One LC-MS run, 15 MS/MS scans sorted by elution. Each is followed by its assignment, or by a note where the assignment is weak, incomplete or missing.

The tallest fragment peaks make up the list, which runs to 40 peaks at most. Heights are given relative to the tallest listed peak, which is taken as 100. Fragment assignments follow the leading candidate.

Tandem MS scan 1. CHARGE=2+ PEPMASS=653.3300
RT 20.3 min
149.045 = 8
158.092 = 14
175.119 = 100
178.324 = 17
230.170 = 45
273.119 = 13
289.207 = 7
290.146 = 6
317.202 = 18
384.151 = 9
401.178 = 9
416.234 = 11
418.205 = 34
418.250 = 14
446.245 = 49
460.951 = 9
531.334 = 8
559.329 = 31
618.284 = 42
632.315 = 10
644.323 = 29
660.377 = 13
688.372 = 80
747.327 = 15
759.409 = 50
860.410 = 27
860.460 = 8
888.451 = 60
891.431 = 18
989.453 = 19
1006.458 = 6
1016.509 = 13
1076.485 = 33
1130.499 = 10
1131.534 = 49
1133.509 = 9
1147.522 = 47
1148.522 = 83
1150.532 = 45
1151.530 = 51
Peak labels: y1 +R (175.119) | y2 +D (290.146) | y3 +Q (418.205) | y5 +AE (618.284) | y6 +Q[Deamidated] (747.327) | y7 +I (860.410) | y8 +E (989.453) | b1 +[TMT6plex]-S (317.202) | b2 +E (446.245) | b3 +I (559.329) | b4 +Q[Deamidated] (688.372) | b5 +A (759.409) | b6 +E (888.451) | b7 +Q (1016.509) | b8 +D (1131.534) | y1-NH3 (158.092) | y2-NH3 (273.119) | y3-NH3 (401.178) | a1 (289.207) | a2 (418.250) | a3 (531.334) | a4 (660.377) | a6 (860.460) | p-H2O^2 (644.323) | cleaved tag (230.170)
Suggested sequence: [TMT6plex]-SEIQ[Deamidated]AEQDR 99%
Chemical formula: C50[13C]4H89N14[15N]O22; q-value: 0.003; Neutral mass: 1304.645 Da

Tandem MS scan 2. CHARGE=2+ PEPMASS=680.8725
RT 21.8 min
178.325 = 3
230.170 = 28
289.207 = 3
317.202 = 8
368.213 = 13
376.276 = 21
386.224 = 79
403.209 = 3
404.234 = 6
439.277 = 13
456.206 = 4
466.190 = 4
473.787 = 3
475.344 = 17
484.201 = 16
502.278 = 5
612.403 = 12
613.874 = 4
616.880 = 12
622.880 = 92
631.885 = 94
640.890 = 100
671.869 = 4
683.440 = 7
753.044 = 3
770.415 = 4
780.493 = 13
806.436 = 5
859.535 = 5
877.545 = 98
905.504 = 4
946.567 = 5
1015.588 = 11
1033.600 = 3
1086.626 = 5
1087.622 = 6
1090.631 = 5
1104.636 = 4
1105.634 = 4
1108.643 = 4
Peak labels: y1 +K[TMT6plex] (376.276) | y2 +V (475.344) | y3 +H (612.403) | y4 +A (683.440) | y5 +P (780.493) | y6 +P (877.545) | y6^2 (439.277) | b1 +[TMT6plex]-S (317.202) | b2 +S[Phospho] (484.201) | y7-H3PO4 (946.567) | y7-H3PO4^2 (473.787) | b2-H3PO4 (386.224) | b2-H2O (466.190) | a1 (289.207) | a2 (456.206) | p-H3PO4^2 (631.885) | p-H2O^2 (671.869) | internal PPAH (403.209) | internal PPAHV (502.278) | cleaved tag (230.170)
Suggested sequence: [TMT6plex]-SS[Phospho]PPAHVK[TMT6plex] 99%
Chemical formula: C52[13C]8H100N13[15N]2O18P; Neutral mass: 1359.730 Da; Specificity: one end was not made by the enzyme

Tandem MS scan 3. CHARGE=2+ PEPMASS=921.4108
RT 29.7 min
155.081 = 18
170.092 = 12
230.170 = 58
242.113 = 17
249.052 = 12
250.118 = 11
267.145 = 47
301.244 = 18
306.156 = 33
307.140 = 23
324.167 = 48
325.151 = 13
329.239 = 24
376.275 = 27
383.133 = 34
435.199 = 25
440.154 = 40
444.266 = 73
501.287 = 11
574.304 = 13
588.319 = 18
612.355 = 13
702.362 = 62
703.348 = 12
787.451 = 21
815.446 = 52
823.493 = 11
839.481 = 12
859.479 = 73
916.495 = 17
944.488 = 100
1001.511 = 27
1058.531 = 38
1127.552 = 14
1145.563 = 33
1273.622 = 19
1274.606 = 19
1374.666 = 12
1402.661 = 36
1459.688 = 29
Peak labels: b1 +[TMT6plex]-V (329.239) | b2 +D (444.266) | b3 +G (501.287) | b4 +S (588.319) | b5 +N (702.362) | b6 +L (815.446) | b7 +E (944.488) | b8 +G (1001.511) | b9 +G (1058.531) | b10 +S (1145.563) | b11 +Q (1273.622) | b10-H2O (1127.552) | a1 (301.244) | a6 (787.451) | a7 (916.495) | internal GP (155.081) | cleaved tag (230.170)
Suggested sequence: [TMT6plex]-VDGSNLEGGSQQGPS[Phospho]T 99%
Chemical formula: C68[13C]4H118N20[15N]O33P; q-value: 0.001; Neutral mass: 1840.807 Da; Specificity: one end was not made by the enzyme

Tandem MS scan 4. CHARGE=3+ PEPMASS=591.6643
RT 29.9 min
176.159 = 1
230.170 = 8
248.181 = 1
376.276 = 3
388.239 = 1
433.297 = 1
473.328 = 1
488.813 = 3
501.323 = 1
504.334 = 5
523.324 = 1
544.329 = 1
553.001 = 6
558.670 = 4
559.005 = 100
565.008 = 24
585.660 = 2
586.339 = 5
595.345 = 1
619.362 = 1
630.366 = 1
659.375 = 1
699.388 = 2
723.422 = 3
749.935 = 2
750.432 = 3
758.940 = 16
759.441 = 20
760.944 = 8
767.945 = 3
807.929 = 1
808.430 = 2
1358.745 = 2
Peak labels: y1 +K[TMT6plex] (376.276) | y2 +G (433.297) | y3 +A (504.334) | y4 +D (619.362) | y5^2 +K[TMT6plex] (488.813) | b2 +[TMT6plex]-GT (388.239) | b3 +I (501.323) | b4 +Q[Deamidated] (630.366) | y6-H3PO4^2 (523.324) | b5-H3PO4 (699.388) | b7-H3PO4^2 (586.339) | a3 (473.328) | p-H3PO4^3 (559.005) | p-H2O^3 (585.660) | internal K[TMT6plex]DA (544.329) | cleaved tag (230.170)
Suggested sequence: [TMT6plex]-GTIQ[Deamidated]S[Phospho]K[TMT6plex]DAGK[TMT6plex] 90%
Chemical formula: C65[13C]12H133N15[15N]3O26P; Neutral mass: 1771.971 Da

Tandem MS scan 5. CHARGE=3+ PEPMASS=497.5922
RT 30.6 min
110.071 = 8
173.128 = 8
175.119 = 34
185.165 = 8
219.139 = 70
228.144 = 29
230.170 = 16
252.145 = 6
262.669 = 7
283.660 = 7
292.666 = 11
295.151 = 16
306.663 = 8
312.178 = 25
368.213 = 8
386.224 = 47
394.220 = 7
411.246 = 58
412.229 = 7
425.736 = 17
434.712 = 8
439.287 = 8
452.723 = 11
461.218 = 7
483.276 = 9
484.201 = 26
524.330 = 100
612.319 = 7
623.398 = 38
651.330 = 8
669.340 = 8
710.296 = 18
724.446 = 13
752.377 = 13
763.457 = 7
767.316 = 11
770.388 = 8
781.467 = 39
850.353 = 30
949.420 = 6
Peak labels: y1 +R (175.119) | y2 +H (312.178) | y3 +V (411.246) | y4 +L (524.330) | y4^2 (262.669) | y5 +V (623.398) | y6 +T (724.446) | y7 +G (781.467) | b2 +[TMT6plex]-SS[Phospho] (484.201) | b4 +PE (710.296) | b5 +G (767.316) | y2-NH3 (295.151) | y3-NH3 (394.220) | y7-H2O (763.457) | b2-H3PO4 (386.224) | b3-H3PO4 (483.276) | b4-H3PO4 (612.319) | b5-H3PO4 (669.340) | b6-H3PO4 (770.388) | b6-H2O (850.353) | b7-H2O (949.420) | Imm-H (110.071) | cleaved tag (230.170)
Suggested sequence: [TMT6plex]-SS[Phospho]PEGTVLVHR 75% / [TMT6plex]-S[Phospho]SPEGTVLVHR 25%
The peaks do not settle the modification site.
Neutral mass: 1489.755 Da

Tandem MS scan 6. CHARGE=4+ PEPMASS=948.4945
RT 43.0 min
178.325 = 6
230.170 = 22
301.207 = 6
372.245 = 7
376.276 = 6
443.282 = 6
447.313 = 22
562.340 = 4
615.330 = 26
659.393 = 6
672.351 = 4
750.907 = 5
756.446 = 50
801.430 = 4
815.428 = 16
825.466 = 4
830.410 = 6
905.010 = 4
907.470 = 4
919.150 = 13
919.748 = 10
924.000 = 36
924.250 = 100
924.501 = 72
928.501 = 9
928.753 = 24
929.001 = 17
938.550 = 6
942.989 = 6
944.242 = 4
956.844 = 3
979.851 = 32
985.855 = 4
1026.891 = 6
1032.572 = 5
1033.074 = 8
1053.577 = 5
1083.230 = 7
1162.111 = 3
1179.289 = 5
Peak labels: y1 +K[TMT6plex] (376.276) | y2 +A (447.313) | y3 +N[Deamidated] (562.340) | y4 +P (659.393) | y5 +P (756.446) | b1 +[TMT6plex]-A (301.207) | b2 +A (372.245) | b3 +A (443.282) | b5 +GD (615.330) | b6 +G (672.351) | b12^2 (750.907) | b13^2 +E (815.428) | b15^2 +PS (907.470) | b16^2 +A (942.989) | b22^3 (919.150) | b23^3 +L (956.844) | y6-H3PO4 (825.466) | y7-H3PO4 (938.550) | y8-H3PO4 (1053.577) | y13-H3PO4^2 (905.010) | y16-H3PO4^2 (1032.572) | p-H3PO4^4 (924.000) | p-NH3^4 (944.242) | cleaved tag (230.170) | p-H3PO4^4 iso1 (924.250) | p-H3PO4^4 iso2 (924.501) | y16-H3PO4^2 iso1 (1033.074)
Suggested sequence: [TMT6plex]-AAAGDGPSASEK[TMT6plex]EPSAPATEK[TMT6plex]DLS[Phospho]PPN[Deamidated]AK[TMT6plex] 90%
Chemical formula: C149[13C]16H269N36[15N]4O58P; Neutral mass: 3789.949 Da

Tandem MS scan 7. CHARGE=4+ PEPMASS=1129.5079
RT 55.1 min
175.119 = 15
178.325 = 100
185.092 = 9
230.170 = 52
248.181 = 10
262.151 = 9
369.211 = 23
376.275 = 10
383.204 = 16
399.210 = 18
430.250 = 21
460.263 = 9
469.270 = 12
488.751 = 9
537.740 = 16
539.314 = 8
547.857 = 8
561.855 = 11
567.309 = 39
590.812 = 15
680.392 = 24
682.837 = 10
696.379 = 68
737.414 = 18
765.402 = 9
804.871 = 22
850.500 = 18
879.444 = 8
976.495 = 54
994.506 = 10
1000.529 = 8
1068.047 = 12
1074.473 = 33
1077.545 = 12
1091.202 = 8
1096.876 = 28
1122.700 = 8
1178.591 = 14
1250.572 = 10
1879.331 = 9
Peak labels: y1 +R (175.119) | y2 +S (262.151) | y3 +H (399.210) | y6 +PSL (696.379) | y9 +PNS[Phospho] (1074.473) | y9^2 (537.740) | b2 +[TMT6plex]-AE (430.250) | b3 +H (567.309) | b4 +L (680.392) | b5 +G (737.414) | b5^2 (369.211) | b6 +L (850.500) | b7^2 +S (469.270) | b10^2 +GAD (590.812) | y7-H3PO4 (765.402) | y7-H3PO4^2 (383.204) | y8-H3PO4 (879.444) | y9-H3PO4 (976.495) | y9-H3PO4^2 (488.751) | y10-H3PO4 (1077.545) | y11-H3PO4 (1178.591) | b7-H2O^2 (460.263) | b12-H3PO4^2 (682.837) | b14-H3PO4^2 (804.871) | a3 (539.314) | internal PS (185.092) | cleaved tag (230.170)
Suggested sequence: [TMT6plex]-AEHLGLSGADS[Phospho]DEDPAK[TMT6plex]SASGGDLNGC[Methylthio]VTTPNS[Phospho]PSLHSR isolated at M+1 55% / [TMT6plex]-AEHLGLSGADS[Phospho]DEDPAK[TMT6plex]SASGGDLN[Deamidated]GC[Methylthio]VTTPNS[Phospho]PSLHSR 30%
The extra dalton could be deamidation or an isotope peak.
Neutral mass: 4514.002 Da (M+1 peak)

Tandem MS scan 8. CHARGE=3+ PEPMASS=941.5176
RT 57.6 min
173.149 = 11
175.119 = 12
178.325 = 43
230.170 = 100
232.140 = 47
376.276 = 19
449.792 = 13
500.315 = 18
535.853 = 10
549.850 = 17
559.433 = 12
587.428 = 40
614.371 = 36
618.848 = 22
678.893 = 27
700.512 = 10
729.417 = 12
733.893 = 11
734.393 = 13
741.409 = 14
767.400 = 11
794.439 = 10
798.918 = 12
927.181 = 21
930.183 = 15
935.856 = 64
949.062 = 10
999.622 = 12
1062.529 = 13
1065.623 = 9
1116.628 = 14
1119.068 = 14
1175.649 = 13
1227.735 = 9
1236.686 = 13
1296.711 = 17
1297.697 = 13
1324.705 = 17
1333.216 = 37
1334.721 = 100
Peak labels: y1 +R (175.119) | y2 +G (232.140) | y7 (1065.623) | y9 +GN (1236.686) | y9^2 (618.848) | y11^2 +TE (733.893) | b1 +[TMT6plex]-K[TMT6plex] (587.428) | b2 +L (700.512) | b4^2 +S[Dehydrated]E (449.792) | b5 +T (999.622) | b5^2 (500.315) | b6^2 +V (549.850) | b7 +E (1227.735) | b7^2 (614.371) | b8^2 +E (678.893) | b9^2 +T (729.417) | a1 (559.433) | cleaved tag (230.170) | y11^2 iso1 (734.393)
Suggested sequence: [TMT6plex]-K[TMT6plex]LS[Dehydrated]ETVEETEGNSFK[TMT6plex]LEGR 75% / [TMT6plex]-K[TMT6plex]LSE[Dehydrated]TVEETEGNSFK[TMT6plex]LEGR 10%
The peaks do not settle the modification site.
Neutral mass: 2821.531 Da

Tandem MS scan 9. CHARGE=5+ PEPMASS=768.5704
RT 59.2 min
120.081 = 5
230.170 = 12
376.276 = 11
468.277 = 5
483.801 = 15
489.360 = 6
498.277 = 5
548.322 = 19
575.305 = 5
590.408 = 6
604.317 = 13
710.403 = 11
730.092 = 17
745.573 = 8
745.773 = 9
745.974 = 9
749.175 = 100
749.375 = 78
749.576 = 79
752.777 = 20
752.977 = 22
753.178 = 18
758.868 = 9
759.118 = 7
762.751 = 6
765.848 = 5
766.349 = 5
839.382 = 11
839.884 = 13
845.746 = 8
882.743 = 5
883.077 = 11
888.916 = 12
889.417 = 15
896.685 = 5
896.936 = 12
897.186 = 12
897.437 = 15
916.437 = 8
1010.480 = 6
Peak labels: y1 +K[TMT6plex] (376.276) | y2 +I (489.360) | y3 +T (590.408) | y6^2 +GRY (483.801) | y7^2 +E (548.322) | b2 +[TMT6plex]-TH (468.277) | b4 +IE (710.403) | b6^2 +Q[Deamidated]R (498.277) | b8^2 +PD (604.317) | b11^2 +C[Methylthio]SS (765.848) | b12^2 +F (839.382) | b13^2 +V (888.916) | Imm-F (120.081) | cleaved tag (230.170) | b11^2 iso1 (766.349) | b12^2 iso1 (839.884) | b13^2 iso1 (889.417)
Suggested sequence: [TMT6plex]-THIEQ[Deamidated]RPDC[Methylthio]SSFVIES[Phospho]AERSDEGRYTIK[TMT6plex] 90%
Chemical formula: C154[13C]8H259N42[15N]2O57PS2; Neutral mass: 3837.816 Da

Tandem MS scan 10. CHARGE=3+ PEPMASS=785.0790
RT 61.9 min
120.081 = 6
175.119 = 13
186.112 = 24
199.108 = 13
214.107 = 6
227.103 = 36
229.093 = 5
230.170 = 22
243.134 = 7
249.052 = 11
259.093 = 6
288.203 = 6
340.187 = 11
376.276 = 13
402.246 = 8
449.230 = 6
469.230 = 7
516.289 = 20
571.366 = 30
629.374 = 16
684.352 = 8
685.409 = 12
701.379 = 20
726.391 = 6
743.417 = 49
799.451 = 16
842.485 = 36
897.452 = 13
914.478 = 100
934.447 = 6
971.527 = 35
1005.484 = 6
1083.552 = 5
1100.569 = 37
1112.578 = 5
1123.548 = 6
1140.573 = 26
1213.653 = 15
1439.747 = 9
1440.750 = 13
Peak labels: y1 +R (175.119) | y2 +I (288.203) | y3 +N (402.246) | y4 +N (516.289) | y5 +L (629.374) | y6 +N (743.417) | y7 +V (842.485) | y8 +E (971.527) | y9 +E (1100.569) | y10 +L (1213.653) | y12 +PE (1439.747) | b2 +[TMT6plex]-IK[Succinyl] (571.366) | b3 +N (685.409) | b4 +N (799.451) | b5 +D (914.478) | b7 +PE (1140.573) | y6-NH3 (726.391) | y9-NH3 (1083.552) | b5-NH3 (897.452) | b5-NH3^2 (449.230) | b7-NH3 (1123.548) | a7 (1112.578) | internal PE-CO (199.108) | internal PE (227.103) | internal NN (229.093) | internal EL (243.134) | internal EE (259.093) | internal PEL (340.187) | internal PELE (469.230) | cleaved tag (230.170) | y12 iso1 (1440.750)
Suggested sequence: [TMT6plex]-IK[Succinyl]NNDPELEEVNLNNIR 90%
Chemical formula: C97[13C]4H166N27[15N]O36; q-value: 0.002; Neutral mass: 2352.215 Da

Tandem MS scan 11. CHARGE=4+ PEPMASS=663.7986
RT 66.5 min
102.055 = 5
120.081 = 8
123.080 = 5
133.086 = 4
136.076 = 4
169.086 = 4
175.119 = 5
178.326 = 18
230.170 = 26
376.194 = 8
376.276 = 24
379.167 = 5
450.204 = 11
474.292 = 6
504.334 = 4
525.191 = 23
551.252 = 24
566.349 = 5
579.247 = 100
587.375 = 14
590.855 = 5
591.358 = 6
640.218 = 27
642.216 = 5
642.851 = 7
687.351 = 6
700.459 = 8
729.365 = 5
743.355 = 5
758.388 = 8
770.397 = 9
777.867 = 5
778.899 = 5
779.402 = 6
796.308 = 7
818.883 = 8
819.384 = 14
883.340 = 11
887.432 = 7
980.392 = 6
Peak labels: y1 +R (175.119) | y4 +GSG (376.194) | y5 +C[Methylthio] (525.191) | y6 +D (640.218) | y8 +GV (796.308) | y9 +S (883.340) | y10 +P (980.392) | b2 +[TMT6plex]-PF (474.292) | b3 +I (587.375) | b4 +I (700.459) | b9-H3PO4^2 (590.855) | Imm-F (120.081) | cleaved tag (230.170) | b9-H3PO4^2 iso1 (591.358)
Suggested sequence: [TMT6plex]-PFIIPGRTS[Phospho]GC[Methylthio]STPSGVDC[Methylthio]GSGR 50% / [TMT6plex]-PFIIPGRT[Phospho]SGC[Methylthio]STPSGVDC[Methylthio]GSGR 20% / [TMT6plex]-PFIIPGRTSGC[Methylthio]ST[Phospho]PSGVDC[Methylthio]GSGR 15% / [TMT6plex]-PFIIPGRTSGC[Methylthio]S[Phospho]TPSGVDC[Methylthio]GSGR 10%
The peaks do not settle the modification site.
Neutral mass: 2651.165 Da

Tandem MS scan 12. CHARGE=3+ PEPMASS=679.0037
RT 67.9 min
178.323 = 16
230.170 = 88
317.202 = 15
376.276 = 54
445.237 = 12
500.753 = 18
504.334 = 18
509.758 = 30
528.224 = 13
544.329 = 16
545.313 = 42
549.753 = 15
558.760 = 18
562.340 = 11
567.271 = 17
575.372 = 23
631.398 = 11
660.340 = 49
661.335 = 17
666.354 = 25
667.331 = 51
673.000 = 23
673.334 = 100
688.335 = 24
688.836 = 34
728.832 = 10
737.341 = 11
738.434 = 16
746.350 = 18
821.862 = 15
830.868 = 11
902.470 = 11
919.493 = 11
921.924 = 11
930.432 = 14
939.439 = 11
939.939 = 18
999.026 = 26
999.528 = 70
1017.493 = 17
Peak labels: y1 +K[TMT6plex] (376.276) | y2 +Q (504.334) | y3 +A (575.372) | y4 +Y (738.434) | y6^2 +E[Cation:Ca]L (509.758) | y7^2 +D (567.271) | y9^2 +LE (688.335) | b1 +[TMT6plex]-S (317.202) | b3 +ID (545.313) | b4 +D (660.340) | b6 +LE (902.470) | b7 +D (1017.493) | y6-H2O^2 (500.753) | y7-NH3^2 (558.760) | y10-NH3^2 (737.341) | p-H2O^3 (673.000) | p-NH3^3 (673.334) | cleaved tag (230.170) | y9^2 iso1 (688.836)
Suggested sequence: [TMT6plex]-SIDDLEDELYAQK[TMT6plex] with a calcium ion in place of two protons (+37.947 Da); the site is not settled 90%
Neutral mass: 2033.989 Da

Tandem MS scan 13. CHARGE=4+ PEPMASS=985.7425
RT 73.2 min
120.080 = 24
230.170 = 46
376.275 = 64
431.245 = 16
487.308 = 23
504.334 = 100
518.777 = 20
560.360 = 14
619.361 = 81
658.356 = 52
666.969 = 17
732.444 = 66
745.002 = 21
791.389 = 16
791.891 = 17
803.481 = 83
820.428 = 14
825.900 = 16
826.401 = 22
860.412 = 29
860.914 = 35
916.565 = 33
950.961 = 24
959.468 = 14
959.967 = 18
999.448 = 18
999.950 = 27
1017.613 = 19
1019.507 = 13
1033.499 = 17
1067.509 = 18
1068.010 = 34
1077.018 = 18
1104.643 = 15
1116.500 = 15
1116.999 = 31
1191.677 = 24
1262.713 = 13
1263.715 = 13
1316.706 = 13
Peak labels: y1 +K[TMT6plex] (376.275) | y2 +Q (504.334) | y3 +D (619.361) | y4 +L (732.444) | y5 +A (803.481) | y6 +L (916.565) | y7 +T (1017.613) | y8 +S (1104.643) | y9 +S (1191.677) | y10 +A (1262.713) | b2 +[TMT6plex]-SN (431.245) | b7^2 (518.777) | b12^2 (791.389) | y2-NH3 (487.308) | b10-H3PO4^2 (658.356) | b13-H2O^2 (825.900) | b14-H3PO4^2 (860.412) | b16-H3PO4^2 (959.468) | b16-H2O^2 (999.448) | b18-H2O^2 (1116.500) | b18-NH3^2 (1116.999) | Imm-F (120.080) | cleaved tag (230.170) | b12^2 iso1 (791.891) | b13-H2O^2 iso1 (826.401) | b14-H3PO4^2 iso1 (860.914) | b16-H3PO4^2 iso1 (959.967) | b16-H2O^2 iso1 (999.950) | y10 iso1 (1263.715)
Suggested sequence: [TMT6plex]-SNPSHQRPLS[Phospho]PASC[Methylthio]PTFSLNSLASSTLALDQK[TMT6plex] isolated at M+1 70% / [TMT6plex]-SNPSHQRPLS[Phospho]PASC[Methylthio]PTFSLN[Deamidated]SLASSTLALDQK[TMT6plex] 25%
The extra dalton could be deamidation or an isotope peak.
Neutral mass: 3938.941 Da (M+1 peak)

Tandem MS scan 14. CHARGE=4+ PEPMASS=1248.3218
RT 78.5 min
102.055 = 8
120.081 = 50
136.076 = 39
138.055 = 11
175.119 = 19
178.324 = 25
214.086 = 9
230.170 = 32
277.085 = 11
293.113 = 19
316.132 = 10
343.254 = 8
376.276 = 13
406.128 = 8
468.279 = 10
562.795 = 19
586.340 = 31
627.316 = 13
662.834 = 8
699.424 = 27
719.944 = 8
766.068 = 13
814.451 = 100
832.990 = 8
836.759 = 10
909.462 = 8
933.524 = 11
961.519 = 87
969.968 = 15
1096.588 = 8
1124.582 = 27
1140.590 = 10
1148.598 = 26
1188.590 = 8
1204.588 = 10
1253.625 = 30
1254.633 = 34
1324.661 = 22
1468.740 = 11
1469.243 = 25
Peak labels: y1 +R (175.119) | y3 +HR (468.279) | b1 +[TMT6plex]-L (343.254) | b3 +NE (586.340) | b4 +I (699.424) | b5 +D (814.451) | b6 +F (961.519) | b7 +Y (1124.582) | b8 +E (1253.625) | b9 +A (1324.661) | y9-H3PO4 (1140.590) | y16-H3PO4^2 (969.968) | y17-H3PO4^2 (1148.598) | y17-H2O^2 (1188.590) | y19-H3PO4^2 (1254.633) | a6 (933.524) | a7 (1096.588) | internal YE (293.113) | Imm-E (102.055) | Imm-F (120.081) | Imm-Y (136.076) | cleaved tag (230.170)
Suggested sequence: [TMT6plex]-LNEIDFYEAFMEEPMT[Phospho]IPDK[TMT6plex]PNSEEEIVS[Phospho]FVEEHRR isolated at M+2 65% / [TMT6plex]-LNEIDFYEAFMEEPMT[Phospho]IPDK[TMT6plex]PNS[Phospho]EEEIVSFVEEHRR isolated at M+2 15% / [TMT6plex]-LNEIDFYEAFMEEPMTIPDK[TMT6plex]PNS[Phospho]EEEIVS[Phospho]FVEEHRR isolated at M+2 5%
The peaks do not settle the modification site.
Neutral mass: 4989.258 Da (M+2 peak)

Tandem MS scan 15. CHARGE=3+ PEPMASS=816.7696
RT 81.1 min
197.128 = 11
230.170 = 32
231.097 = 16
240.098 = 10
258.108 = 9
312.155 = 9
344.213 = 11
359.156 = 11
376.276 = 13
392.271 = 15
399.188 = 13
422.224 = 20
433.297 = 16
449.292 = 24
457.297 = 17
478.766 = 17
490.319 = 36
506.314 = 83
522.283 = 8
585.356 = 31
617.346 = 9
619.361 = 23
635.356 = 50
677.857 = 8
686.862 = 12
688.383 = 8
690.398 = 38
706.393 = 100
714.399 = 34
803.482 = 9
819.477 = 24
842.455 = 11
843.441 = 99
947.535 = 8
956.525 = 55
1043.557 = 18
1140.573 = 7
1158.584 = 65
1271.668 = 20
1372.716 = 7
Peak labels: y1 +K[TMT6plex] (376.276) | y2 +G (433.297) | y3 +G (490.319) | y4 +E (619.361) | y5 +S (706.393) | y6 +L (819.477) | y7 +Q (947.535) | b1 +[TMT6plex]-N (344.213) | b2 +L (457.297) | b3 +Q (585.356) | b4 +E (714.399) | b5 +E (843.441) | b6 +I (956.525) | b7 +S (1043.557) | b8 +D (1158.584) | b9 +L (1271.668) | b10 +T (1372.716) | y5-H2O (688.383) | b8-H2O (1140.573) | internal TE (231.097) | internal QE-H2O (240.098) | internal QE (258.108) | internal TEQ (359.156) | cleaved tag (230.170)
Suggested sequence: [TMT6plex]-NLQEEISDLTEQLSEGGK[TMT6plex] 75%
Neutral mass: 2447.287 Da

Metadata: Taxonomy: Mus musculus. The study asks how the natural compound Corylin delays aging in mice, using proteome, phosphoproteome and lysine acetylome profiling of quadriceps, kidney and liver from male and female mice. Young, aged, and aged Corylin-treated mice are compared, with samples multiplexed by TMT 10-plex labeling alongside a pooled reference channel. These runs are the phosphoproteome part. Tissue proteins extracted, trypsin digested, TMT 10-plex labeled and pooled; acetyl-lysine immunoaffinity enrichment, then TiO2 phosphopeptide enrichment of flow-through; 2D nanoLC-MS/MS on Dionex UltiMate 3000 with Orbitrap Fusion Lumos, MS2 quantification. The digestion used trypsin. What were the spectra measured on? Orbitrap Fusion Lumos.